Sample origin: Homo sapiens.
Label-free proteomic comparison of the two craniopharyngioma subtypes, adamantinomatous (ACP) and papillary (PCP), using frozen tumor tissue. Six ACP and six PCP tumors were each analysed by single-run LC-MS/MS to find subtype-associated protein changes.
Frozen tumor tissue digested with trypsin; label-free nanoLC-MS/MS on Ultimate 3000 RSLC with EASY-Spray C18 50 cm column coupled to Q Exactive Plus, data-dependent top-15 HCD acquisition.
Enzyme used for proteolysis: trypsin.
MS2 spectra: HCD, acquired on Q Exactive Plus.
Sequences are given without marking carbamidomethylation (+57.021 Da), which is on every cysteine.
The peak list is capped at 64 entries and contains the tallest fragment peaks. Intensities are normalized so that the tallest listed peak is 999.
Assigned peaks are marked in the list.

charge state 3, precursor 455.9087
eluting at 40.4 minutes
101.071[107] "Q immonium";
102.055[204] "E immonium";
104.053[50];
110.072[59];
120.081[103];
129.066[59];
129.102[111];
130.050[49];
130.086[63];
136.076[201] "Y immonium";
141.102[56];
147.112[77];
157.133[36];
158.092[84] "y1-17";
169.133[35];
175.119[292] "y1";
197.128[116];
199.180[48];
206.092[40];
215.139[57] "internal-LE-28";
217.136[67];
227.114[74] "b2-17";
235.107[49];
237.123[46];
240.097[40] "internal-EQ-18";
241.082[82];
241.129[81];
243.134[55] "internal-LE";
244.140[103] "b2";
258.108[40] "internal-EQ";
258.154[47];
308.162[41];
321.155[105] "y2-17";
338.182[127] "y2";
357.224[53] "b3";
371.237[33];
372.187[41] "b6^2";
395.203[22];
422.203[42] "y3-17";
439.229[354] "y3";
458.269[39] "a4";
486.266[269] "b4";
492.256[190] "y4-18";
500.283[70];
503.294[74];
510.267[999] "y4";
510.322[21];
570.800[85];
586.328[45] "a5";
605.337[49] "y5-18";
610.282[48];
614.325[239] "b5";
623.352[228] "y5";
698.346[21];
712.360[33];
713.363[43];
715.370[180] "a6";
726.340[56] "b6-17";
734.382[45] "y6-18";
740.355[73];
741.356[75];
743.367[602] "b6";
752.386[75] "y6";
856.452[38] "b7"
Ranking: {"SRLEQEIATYR": 0.80, "TRLENEIATYR": 0.05}
The evidence is split between these peptides.